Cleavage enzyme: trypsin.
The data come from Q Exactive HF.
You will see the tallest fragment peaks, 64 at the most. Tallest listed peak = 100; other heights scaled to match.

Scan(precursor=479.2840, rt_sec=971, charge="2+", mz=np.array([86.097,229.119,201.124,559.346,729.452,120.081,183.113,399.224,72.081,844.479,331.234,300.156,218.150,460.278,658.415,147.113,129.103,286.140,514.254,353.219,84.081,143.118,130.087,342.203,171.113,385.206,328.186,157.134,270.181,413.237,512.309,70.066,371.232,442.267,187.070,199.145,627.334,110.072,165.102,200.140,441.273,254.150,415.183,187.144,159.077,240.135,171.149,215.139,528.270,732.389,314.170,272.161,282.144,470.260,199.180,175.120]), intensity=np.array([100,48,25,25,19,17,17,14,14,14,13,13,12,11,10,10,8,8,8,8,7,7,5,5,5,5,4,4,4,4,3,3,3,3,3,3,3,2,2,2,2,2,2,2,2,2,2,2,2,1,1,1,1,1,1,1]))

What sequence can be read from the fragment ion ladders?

In neutral form, the 2+ precursor at m/z 479.2840 has a mass of 956.553 Da.

y ladder, read from the C-terminal end, beginning with water plus a proton (19.018):
y1 147.113: +128.095 = K
y2 218.150: +71.037 = A
y3 331.234: +113.084 = L/I
y4 460.278: +129.044 = E
y5 559.346: +99.068 = V
y6 658.415: +99.069 = V
y7 729.452: +71.037 = A
y8 844.479: +115.027 = D
The whole peptide (MH+) lies 113.08 above the last y ion, matching L/I

Starting from a proton (1.007), the b series reads from the N-terminus:
b2 229.119: +228.112 = a gap (could be D + L/I, or E + V, or M + P, in either order)
b3 300.156: +71.037 = A
b4 399.224: +99.068 = V
b6 627.334: +228.110 = a gap (could be D + L/I, or E + V, or M + P, in either order)
MH+ - H2O - last b ion: 312.22 = maybe R + R

Peptide matched to the spectrum: IDAVVELAK, computed mass 956.554 Da. The steps do not tell L from I, so the letters chosen there are not shown by the ladders.

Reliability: 0.99
Fragment assignments: 72.081 imm(V), 84.081 imm(K-NH3), 86.097 imm(L/I), 129.103 y1-H2O, 130.087 y1-NH3, 143.118 internal AV-CO, 147.113 y1, 159.077 internal DA-CO, 171.113 internal AV, 171.149 internal VV-CO, 187.070 internal DA, 199.145 internal VV, 200.140 y2-H2O, 201.124 a2, 218.150 y2, 229.119 b2, 270.181 internal AVV, 272.161 a3, 282.144 b3-H2O, 286.140 internal DAV, 300.156 b3, 314.170 internal ELA, 328.186 internal VVE, 331.234 y3, 342.203 internal VEL, 371.232 a4, 385.206 internal DAVV, 399.224 b4, 413.237 internal VELA, 441.273 internal VVEL, 442.267 y4-H2O, 460.278 y4, 559.346 y5, 627.334 b6, 658.415 y6, 729.452 y7, 844.479 y8